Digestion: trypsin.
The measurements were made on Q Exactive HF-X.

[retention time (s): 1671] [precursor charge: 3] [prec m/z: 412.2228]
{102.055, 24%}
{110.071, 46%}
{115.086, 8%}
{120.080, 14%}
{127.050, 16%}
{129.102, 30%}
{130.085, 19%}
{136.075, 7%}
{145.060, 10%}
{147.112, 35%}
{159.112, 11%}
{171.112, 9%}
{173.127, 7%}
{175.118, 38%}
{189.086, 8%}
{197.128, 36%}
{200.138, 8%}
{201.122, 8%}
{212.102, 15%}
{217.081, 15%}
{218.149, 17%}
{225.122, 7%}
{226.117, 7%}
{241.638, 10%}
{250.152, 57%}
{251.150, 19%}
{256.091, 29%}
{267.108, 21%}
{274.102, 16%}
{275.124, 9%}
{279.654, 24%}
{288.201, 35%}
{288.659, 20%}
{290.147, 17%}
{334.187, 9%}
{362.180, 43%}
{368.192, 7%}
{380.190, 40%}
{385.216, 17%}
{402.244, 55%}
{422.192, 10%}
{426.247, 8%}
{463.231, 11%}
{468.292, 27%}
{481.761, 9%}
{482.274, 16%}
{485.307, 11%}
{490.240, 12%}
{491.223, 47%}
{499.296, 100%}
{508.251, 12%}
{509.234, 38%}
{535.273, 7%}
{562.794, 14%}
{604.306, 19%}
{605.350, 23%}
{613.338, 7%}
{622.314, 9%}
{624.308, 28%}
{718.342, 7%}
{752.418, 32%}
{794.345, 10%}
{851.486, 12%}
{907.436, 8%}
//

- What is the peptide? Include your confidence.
    EIHEINPNLR - 0.99

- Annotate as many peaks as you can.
  175.118,y1 +R
288.201,y2 +L
402.244,y3 +N
499.296,y4 +P
250.152,y4^2
613.338,y5 +N
380.190,b3 +EIH
509.234,b4 +E
622.314,b5 +I
385.216,y3-17
482.274,y4-17
241.638,y4-17^2
225.122,b2-18
362.180,b3-18
491.223,b4-18
604.306,b5-18
718.342,b6-18
102.055,a1
212.102,internal NP
251.150,internal IH
267.108,internal HE
110.071,H immonium

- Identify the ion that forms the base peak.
  That peak, m/z 499.296, is y4: the last 4 residues (PNLR), charge 1+.